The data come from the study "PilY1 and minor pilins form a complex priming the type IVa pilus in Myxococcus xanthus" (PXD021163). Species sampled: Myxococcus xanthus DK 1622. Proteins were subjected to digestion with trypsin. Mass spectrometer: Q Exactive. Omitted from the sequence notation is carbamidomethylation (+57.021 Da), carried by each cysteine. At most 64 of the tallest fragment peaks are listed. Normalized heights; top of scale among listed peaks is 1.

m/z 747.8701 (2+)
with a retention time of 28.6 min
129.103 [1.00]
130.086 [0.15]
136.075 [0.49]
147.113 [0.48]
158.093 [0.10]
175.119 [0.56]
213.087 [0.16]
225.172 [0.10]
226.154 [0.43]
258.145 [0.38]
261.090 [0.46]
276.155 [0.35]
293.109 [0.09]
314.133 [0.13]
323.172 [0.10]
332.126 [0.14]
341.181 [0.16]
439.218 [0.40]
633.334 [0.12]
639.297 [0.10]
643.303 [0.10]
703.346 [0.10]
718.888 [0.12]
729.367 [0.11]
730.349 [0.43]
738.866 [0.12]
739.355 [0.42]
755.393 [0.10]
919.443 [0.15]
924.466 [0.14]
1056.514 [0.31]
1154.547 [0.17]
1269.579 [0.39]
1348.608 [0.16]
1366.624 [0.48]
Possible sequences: {"KPDTEALTAEYEK": "confident, 99%"}
Elemental formula: C65H103N15O25 | Calculated mass: 1493.7250 Da | Protein: TPR domain protein (MXAN_1948, Q1DAY7) | Location: 621-633 | Species: Myxococcus xanthus | Neutral mass: 1493.726 Da | Order taken from the database: T4-E5, A6-L7, A9-E10
Marked peaks:
| m/z | ion |
|---|---|
| 147.11 | y1 |
| 276.16 | y2 |
| 439.22 | y3 |
| 639.30 | y5 |
| 924.47 | y8 |
| 1154.55 | y10 |
| 1269.58 | y11 |
| 1366.62 | y12 |
| 226.15 | b2 |
| 341.18 | b3 |
| 755.39 | b7 |
| 1056.51 | b10 |
| 129.10 | y1-H2O |
| 130.09 | y1-NH3 |
| 258.15 | y2-H2O |
| 323.17 | b3-H2O |
| 738.87 | p-H2O++ |
| 739.36 | p-NH3++ |
| 213.09 | int. PD |
| 314.13 | int. PDT |
| 136.08 | imm. Y |